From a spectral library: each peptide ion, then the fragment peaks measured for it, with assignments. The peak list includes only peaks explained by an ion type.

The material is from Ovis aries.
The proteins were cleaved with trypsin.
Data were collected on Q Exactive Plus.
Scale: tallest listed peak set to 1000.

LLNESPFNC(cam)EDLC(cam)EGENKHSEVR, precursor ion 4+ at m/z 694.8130
199.180[890] [a2]
216.098[150] [int(NE-CO)]
217.134[281] [int(PF-CO)]
226.082[192] [int(NE-H2O)]
227.175[318] [b2]
228.134[152] [int(LN)]
244.093[500] [int(NE)]
245.128[185] [int(PF)]
262.086[145] [int(C(cam)E-CO)]
274.187[563] [y2]
290.080[186] [int(C(cam)E)]
313.113[235] [int(NES-H2O)]
331.124[233] [int(NES)]
359.174[213] [int(PFN)]
405.106[172] [int(C(cam)ED)]
490.262[662] [y4]
528.265[233] [y9 2+]
592.785[160] [y10 2+]
627.321[1000] [y5]
672.801[423] [y11 2+]
729.343[315] [y12 2+]
740.654[157] [y18 3+]
755.416[215] [y6]
763.271[211] [int(PFNC(cam)ED)]
786.857[472] [y13 2+]
851.381[257] [y14 2+]
869.457[358] [y7]
931.397[395] [y15 2+]
979.904[156] [y16-NH3 2+]
988.416[390] [y16 2+]
1055.524[598] [y9]
1061.952[164] [y17 2+]
1062.462[240] [y17 2+ iso1]
1110.472[248] [y18 2+]
1184.564[368] [y10]
1344.596[375] [y11]
Probability correct: 99%

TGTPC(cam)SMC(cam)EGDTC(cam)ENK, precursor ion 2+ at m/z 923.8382
129.102[604] [y1-H2O]
130.086[151] [y1-NH3]
133.043[281] [Imm-C(cam)]
147.113[217] [y1]
159.076[432] [b2]
187.071[119] [int(EG)]
230.096[588] [int(PC(cam)-CO)]
244.093[196] [int(EN)]
244.129[132] [y2-NH3]
248.070[109] [int(C(cam)S)]
258.090[745] [int(PC(cam))]
260.124[198] [b3]
261.156[464] [y2]
290.080[146] [int(C(cam)E)]
327.110[164] [int(PC(cam)S-H2O)]
345.122[503] [int(PC(cam)S)]
372.188[183] [y3-H2O]
390.198[159] [y3]
476.162[143] [int(PC(cam)SM)]
550.228[441] [y4]
651.276[821] [y5]
765.236[160] [int(PC(cam)SMC(cam)E)]
785.773[106] [y13-NH3 2+]
794.279[670] [y13 2+]
823.324[798] [y7]
934.356[151] [y8-H2O]
952.366[456] [y8]
1095.376[186] [y9-NH3]
1112.397[841] [y9]
1243.436[499] [y10]
1312.466[124] [y11-H2O]
1330.470[1000] [y11]
1473.485[97] [y12-NH3]
1490.501[422] [y12]
1587.557[405] [y13]
Probability correct: 99%

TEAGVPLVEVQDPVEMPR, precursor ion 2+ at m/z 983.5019
175.119[104] [y1]
183.149[181] [int(PL-CO)]
203.102[65] [a2]
211.144[248] [int(PL)]
213.087[46] [b2-H2O]
231.097[164] [b2]
272.173[72] [y2]
302.135[69] [b3]
310.212[142] [int(VPL)]
325.187[53] [int(AGVP)]
341.145[102] [b4-H2O]
359.156[199] [b4]
403.213[109] [y3]
439.254[102] [int(PLVE)]
440.211[78] [b5-H2O]
728.375[919] [y6]
843.403[81] [y7]
971.463[137] [y8]
1070.529[167] [y9]
1199.570[238] [y10]
1298.640[133] [y11]
1411.722[53] [y12]
1508.776[1000] [y13]
Probability correct: 99%

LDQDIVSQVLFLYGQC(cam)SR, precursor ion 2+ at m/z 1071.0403
158.094[59] [y1-NH3]
175.119[161] [y1]
201.123[143] [a2]
228.134[106] [int(QV)]
229.118[157] [b2]
244.092[376] [int(DQ)]
328.186[87] [int(DIV)]
357.176[248] [b3]
359.120[364] [int(DQD)]
405.156[68] [y3-NH3]
455.176[96] [b4-NH3]
472.202[607] [b4]
557.294[125] [a5]
585.289[140] [b5]
607.260[430] [y5]
684.355[75] [b6]
770.323[452] [y6]
866.373[78] [y7-NH3]
883.414[380] [y7]
981.496[78] [b9-NH3]
1030.480[503] [y8]
1143.560[674] [y9]
1242.630[391] [y10]
1353.658[83] [y11-NH3]
1370.688[265] [y11]
1457.718[1000] [y12]
1556.783[744] [y13]
1669.862[134] [y14]
1784.880[111] [y15]
Probability correct: 99%